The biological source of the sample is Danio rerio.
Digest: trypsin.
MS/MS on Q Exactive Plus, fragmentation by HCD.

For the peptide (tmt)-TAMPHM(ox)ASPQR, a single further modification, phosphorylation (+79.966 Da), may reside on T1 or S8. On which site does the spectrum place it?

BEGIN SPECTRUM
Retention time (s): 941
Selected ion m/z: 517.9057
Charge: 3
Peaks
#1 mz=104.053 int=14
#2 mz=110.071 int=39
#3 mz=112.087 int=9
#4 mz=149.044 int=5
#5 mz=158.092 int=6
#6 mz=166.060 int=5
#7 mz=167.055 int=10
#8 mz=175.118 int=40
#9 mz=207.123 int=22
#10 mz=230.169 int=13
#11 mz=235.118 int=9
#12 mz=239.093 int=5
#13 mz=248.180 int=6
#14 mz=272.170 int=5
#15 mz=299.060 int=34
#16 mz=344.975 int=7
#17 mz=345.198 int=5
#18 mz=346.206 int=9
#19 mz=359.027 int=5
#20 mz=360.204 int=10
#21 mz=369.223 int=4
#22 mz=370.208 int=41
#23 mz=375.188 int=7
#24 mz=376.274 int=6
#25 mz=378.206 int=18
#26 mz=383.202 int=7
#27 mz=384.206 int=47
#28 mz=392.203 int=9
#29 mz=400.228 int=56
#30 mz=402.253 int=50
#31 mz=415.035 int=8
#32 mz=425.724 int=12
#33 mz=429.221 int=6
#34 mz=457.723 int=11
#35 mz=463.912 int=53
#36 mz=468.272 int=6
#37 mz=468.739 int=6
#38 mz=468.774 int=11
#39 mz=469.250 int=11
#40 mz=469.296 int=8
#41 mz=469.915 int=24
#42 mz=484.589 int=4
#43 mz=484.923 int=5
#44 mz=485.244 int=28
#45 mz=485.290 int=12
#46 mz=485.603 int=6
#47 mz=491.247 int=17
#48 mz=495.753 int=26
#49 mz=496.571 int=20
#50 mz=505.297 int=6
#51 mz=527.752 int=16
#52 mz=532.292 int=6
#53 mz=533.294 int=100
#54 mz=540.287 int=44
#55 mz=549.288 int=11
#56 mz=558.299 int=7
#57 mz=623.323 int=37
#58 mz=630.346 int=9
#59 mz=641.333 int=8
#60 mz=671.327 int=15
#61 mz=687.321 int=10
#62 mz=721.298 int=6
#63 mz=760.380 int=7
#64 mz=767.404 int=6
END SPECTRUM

The signal assigned to b5++ at 384.206, b2 at 402.253 and b3 at 533.294 is compatible with S8 and not with T1. The site is S8: (tmt)-TAMPHM(ox)AS(ph)PQR.

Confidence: 0.99
Annotated peaks:
imm M: 104.053
imm H: 110.071
imm R-NH3: 112.087
y1-NH3: 158.092
y1: 175.118
internal-PH-CO: 207.123
cleaved tag: 230.169
internal-PH: 235.118
y3-NH3: 383.202
b5++: 384.206
y3: 400.228
b2: 402.253
b6++: 457.723
y4-H3PO4: 469.250
parent-H3PO4+++: 485.244
parent-CH4SO+++: 496.571
a3: 505.297
b8-H3PO4++: 527.752
b3: 533.294
y5-H3PO4: 540.287
b4: 630.346
y6-H3PO4: 687.321
y6-CH4SO: 721.298
b5: 767.404